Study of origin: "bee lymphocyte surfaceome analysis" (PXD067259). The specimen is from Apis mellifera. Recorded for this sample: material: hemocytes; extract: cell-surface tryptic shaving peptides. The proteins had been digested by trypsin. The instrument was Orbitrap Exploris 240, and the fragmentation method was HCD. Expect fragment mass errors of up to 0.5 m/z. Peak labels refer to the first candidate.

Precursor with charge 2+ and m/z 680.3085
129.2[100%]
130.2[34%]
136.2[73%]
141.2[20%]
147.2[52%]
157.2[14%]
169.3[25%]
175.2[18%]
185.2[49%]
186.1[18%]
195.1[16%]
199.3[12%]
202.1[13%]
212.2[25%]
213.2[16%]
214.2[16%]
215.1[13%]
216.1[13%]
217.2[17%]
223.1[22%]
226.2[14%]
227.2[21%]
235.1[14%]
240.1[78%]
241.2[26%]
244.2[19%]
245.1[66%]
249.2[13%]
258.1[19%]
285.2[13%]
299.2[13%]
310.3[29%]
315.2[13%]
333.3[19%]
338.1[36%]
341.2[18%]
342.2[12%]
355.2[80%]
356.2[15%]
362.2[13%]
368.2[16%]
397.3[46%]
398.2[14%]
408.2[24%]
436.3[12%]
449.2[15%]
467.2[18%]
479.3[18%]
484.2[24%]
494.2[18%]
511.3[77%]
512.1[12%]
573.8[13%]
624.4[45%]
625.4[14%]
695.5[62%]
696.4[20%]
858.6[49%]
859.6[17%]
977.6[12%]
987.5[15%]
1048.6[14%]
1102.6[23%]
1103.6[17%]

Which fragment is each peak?
m/z 129.2: y1-H2O
m/z 136.2: Imm-Y
m/z 147.2: y1
m/z 240.1: b2-H2O
m/z 258.1: b2
m/z 310.3: y2
m/z 355.2: b3-H2O
m/z 397.3: y3
m/z 398.2: y3 13C
m/z 484.2: b4-H2O
m/z 494.2: y8 2+ or y4-NH3
m/z 511.3: y4
m/z 512.1: y4 13C
m/z 624.4: y5
m/z 625.4: y5 13C
m/z 695.5: y6
m/z 696.4: y6 13C
m/z 858.6: y7
m/z 859.6: y7 13C
m/z 987.5: y8
m/z 1102.6: y9
m/z 1103.6: y9 13C

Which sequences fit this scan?
1. EQDEYAINSYK	99%

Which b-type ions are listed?
b2.

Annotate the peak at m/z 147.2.
That's y1 at m/z 147.2, in other words the last residue (K), charge 1+.

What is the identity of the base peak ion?
Peak m/z 129.2 -> y1-H2O: the last residue (K), charge 1+ after loss of water.